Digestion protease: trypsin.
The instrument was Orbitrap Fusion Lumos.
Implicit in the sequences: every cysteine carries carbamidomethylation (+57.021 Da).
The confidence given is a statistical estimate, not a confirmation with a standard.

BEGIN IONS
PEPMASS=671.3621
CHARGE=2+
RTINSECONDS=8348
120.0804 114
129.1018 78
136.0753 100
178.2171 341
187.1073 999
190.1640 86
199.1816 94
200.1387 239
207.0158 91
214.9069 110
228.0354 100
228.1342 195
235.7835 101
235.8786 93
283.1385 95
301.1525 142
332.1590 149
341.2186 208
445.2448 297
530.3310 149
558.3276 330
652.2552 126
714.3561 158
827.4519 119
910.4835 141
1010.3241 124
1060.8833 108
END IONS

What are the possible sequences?
1. NLINQMLTINPA (0.99)

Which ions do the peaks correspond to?
187.1073	y_2
301.1525	y_3
228.1342	b_2
341.2186	b_3
714.3561	b_6
827.4519	b_7
283.1385	y_3-H2O
910.4835	b_8-H2O
200.1387	a_2